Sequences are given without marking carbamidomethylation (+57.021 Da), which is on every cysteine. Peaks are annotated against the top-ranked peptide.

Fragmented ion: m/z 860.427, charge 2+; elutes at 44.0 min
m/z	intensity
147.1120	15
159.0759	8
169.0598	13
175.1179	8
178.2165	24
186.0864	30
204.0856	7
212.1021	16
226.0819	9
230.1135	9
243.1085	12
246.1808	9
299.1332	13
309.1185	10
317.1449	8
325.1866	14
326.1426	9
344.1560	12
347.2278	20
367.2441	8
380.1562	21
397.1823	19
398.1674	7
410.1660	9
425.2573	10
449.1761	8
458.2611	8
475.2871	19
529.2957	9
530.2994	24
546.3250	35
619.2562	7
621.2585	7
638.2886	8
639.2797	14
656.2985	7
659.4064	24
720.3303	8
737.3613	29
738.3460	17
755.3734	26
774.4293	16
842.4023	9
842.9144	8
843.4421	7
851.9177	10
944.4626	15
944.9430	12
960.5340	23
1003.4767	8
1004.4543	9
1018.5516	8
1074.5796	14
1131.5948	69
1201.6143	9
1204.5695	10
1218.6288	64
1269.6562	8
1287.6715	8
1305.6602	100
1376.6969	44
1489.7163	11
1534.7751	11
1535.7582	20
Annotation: 147.1120 [y1] | 159.0759 [internal GT] | 169.0598 [b2-NH3] | 186.0864 [b2] | 212.1021 [internal QT-H2O] | 226.0819 [b3-NH3] | 230.1135 [internal QT] | 243.1085 [b3] | 246.1808 [y2] | 317.1449 [internal GTAS] | 326.1426 [b4-H2O] | 344.1560 [b4] | 347.2278 [y3] | 397.1823 [b5-H2O] | 398.1674 [b5-NH3] | 458.2611 [y4-NH3] | 475.2871 [y4] | 529.2957 [y5-NH3] | 546.3250 [y5] | 659.4064 [y6] | 774.4293 [y7] | 851.9177 [p-NH3++] | 960.5340 [y9] | 1074.5796 [y10] | 1131.5948 [y11] | 1201.6143 [y12-NH3] | 1218.6288 [y12] | 1305.6602 [y13] | 1376.6969 [y14] | 1534.7751 [y16]
Peptide call: GQGTASSGNVSDLAQTVK
Confidence: 99%
Formula: C69H118N22O29; Monoisotopic mass: 1718.8435 Da; Share of listed intensity explained: 61%; Bond coverage: 15 of 17; Protein: Adenylate cyclase type 9 (ADCY9, O60503); Protein positions: 605-622; Neutral mass: 1718.839 Da

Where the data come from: Sample from Homo sapiens. Recorded for this sample: material: retinal pigment epithelium, organelle-enriched fraction; clinical group: no AMD (Minnesota Grading System stage 1). Peptides were produced with trypsin as the protease. Analysis was carried out on Orbitrap Fusion Lumos.